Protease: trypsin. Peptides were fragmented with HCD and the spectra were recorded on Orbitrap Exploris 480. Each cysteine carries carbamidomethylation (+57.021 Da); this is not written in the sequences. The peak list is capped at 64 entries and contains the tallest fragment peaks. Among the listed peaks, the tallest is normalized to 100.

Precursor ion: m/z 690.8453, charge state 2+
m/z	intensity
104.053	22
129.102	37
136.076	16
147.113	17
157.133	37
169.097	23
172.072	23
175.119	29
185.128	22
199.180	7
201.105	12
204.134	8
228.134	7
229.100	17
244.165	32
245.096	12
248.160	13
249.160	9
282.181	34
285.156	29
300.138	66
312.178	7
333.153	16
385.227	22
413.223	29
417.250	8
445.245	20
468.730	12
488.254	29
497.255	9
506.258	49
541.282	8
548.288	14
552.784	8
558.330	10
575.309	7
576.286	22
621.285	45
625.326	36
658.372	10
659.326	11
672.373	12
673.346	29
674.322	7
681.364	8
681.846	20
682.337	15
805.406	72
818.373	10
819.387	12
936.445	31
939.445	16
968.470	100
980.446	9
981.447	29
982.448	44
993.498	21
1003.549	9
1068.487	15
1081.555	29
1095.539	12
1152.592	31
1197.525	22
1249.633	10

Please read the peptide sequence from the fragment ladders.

The uncharged mass of the precursor at m/z 690.8453 (2+) is 1379.676 Da.

y ions read from the C-terminal end; the starting point is water plus a proton (19.018):
y1 175.119: +156.101 = R
y2 312.178: +137.059 = H
y4 506.258: +194.080 = a gap consistent with G + H
y5 621.285: +115.027 = D
y7 805.406: +184.121 = a gap consistent with A + L/I
y8 968.470: +163.064 = Y
y9 1081.555: +113.085 = L/I
y10 1152.592: +71.037 = A
y11 1249.633: +97.041 = P
Gap between the last y ion and the whole peptide (MH+): 131.05 = M

We read the b series from the N-terminus, starting from a proton (1.007):
b2 229.100: +228.093 = a gap consistent with D + L/I, or E + V, or M + P, or N + N
b3 300.138: +71.038 = A
b4 413.223: +113.085 = L/I
b5 576.286: +163.063 = Y

Together the steps give MPALY<gap 184.121>D<gap 194.080>HR, with each open stretch written as its mass. L is written for L/I.

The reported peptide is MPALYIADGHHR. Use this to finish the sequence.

184.121 = IA (calculated 184.121)
194.080 = GH (calculated 194.080)
The peptide's calculated mass is 1379.677 Da.

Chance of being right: 0.99
Peaks accounted for:
| m/z | ion |
|---|---|
| 968.47 | y8 |
| 805.41 | y7 |
| 300.14 | b3 |
| 506.26 | y4 |
| 621.29 | y5 |
| 157.13 | int(AL-28) |
| 625.33 | y11^2+ |
| 282.18 | int(PAL) |
| 1152.59 | y10 |
| 1081.56 | y9 |
| 175.12 | y1 |
| 413.22 | b4 |
| 169.10 | int(PA) |
| 104.05 | imm. M |
| 185.13 | int(AL) |
| 576.29 | b5 |
| 385.23 | a4 |
| 445.25 | int(PALY) |
| 681.85 | precursor-18^2+ |
| 229.10 | b2 |
| 136.08 | imm. Y |
| 682.34 | precursor-17^2+ |
| 548.29 | a5 |
| 201.11 | a2 |
| 558.33 | int(PALYI) |
| 1249.63 | y11 |
| 541.28 | y9^2+ |
| 312.18 | y2 |